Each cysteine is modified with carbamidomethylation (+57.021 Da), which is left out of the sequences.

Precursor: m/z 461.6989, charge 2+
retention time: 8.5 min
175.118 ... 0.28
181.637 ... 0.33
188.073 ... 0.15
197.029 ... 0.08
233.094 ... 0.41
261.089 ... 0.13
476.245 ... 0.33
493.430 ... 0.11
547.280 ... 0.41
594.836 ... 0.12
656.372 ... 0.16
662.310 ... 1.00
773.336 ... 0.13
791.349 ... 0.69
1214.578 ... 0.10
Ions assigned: y1 (175.118) | y4 (476.245) | y5 (547.280) | y6 (662.310) | y7 (791.349) | b2 (261.089) | y7-H2O (773.336) | a2 (233.094)
Suggested sequence: MEDASVDR
Conf.: 99%
Runners-up: none found
Molecular formula: C35H59N11O16S; Monoisotopic mass: 921.3862 Da; Precursor mass error: -3.2 ppm; Share of listed intensity explained: 76%; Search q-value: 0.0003; Precursor neutral mass: 921.383 Da; Order taken from the database: S5-D7

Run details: Origin (species): Saccharomyces cerevisiae. The sample: strain: BY4741; material: isolated vacuoles; genotype: vps35 deletion; time: stationary phase. The protease used was trypsin. The fragmentation method was HCD, and the measurements were made on Orbitrap Eclipse.